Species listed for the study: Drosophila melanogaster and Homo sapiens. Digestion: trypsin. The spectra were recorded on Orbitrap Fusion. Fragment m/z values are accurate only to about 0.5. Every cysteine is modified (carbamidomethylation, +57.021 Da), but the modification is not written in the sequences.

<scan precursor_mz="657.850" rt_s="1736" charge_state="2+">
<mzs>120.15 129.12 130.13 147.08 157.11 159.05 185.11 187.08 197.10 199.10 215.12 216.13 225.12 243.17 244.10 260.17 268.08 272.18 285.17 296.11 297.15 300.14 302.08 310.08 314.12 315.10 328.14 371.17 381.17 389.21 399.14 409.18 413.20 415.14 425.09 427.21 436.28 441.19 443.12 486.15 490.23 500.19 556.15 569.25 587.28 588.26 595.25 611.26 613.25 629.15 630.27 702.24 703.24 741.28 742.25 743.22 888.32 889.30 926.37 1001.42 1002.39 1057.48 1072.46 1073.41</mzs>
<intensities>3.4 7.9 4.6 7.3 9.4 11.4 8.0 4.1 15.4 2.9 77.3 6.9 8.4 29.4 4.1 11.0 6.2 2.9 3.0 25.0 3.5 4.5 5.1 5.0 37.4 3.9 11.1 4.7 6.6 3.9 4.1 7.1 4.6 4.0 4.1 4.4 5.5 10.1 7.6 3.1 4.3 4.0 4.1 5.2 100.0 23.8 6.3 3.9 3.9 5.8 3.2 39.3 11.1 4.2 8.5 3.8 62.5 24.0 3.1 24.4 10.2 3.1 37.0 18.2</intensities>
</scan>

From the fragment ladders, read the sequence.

In neutral form, the 2+ precursor at m/z 657.850 has a mass of 1313.685 Da.

y ladder, read from the C-terminal end, beginning with water plus a proton (19.018):
y1 147.08: +128.06 = K/Q
y2 260.17: +113.09 = L/I
y3 389.21: +129.04 = E
y4 490.23: +101.02 = T
y5 587.28: +97.05 = P
y6 702.24: +114.96 = D
y7 888.32: +186.08 = W
y8 1001.42: +113.10 = L/I
y9 1072.46: +71.04 = A
The last y ion falls 242.23 short of MH+, which corresponds to perhaps E + L/I, or K/Q + N (order unknown)

We read the b series from the N-terminus, starting from a proton (1.007):
b(n) 314.12: +313.11 = residues not identified by this step
b(n) 427.21: +113.09 = L/I
b(n) 613.25: +186.04 = W
b(n) 926.37: +313.12 = residues not identified by this step
MH+ less water exceeds the last b ion by 370.31, corresponding to residues not identified by this step

That gives [gap 242.23]ALWDPTEL(K/Q); these steps do not settle the rest. Each L may be isoleucine.

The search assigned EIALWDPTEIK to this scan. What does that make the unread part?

The gap of 242.23 is EI, calculated 242.127.
Peptide mass: 1313.687 Da (calculated).

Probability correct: 0.99
Matched peaks:
y1-H2O: 129.12
y1: 147.08
imm W: 159.05
a2: 215.12
b2-H2O: 225.12
b2 or y2-NH3: 243.17
y2: 260.17
b3-H2O: 296.11
b3: 314.12
y3-H2O: 371.17
y3: 389.21
a4: 399.14
b4-H2O: 409.18
b4: 427.21
y4: 490.23
y5-H2O: 569.25
y5: 587.28
y5 M+1: 588.26
b5-H2O: 595.25
b5: 613.25
y6: 702.24
y6 M+1: 703.24
y7: 888.32
y7 M+1: 889.30
b8: 926.37
y8: 1001.42
y8 M+1: 1002.39
y9: 1072.46
y9 M+1: 1073.41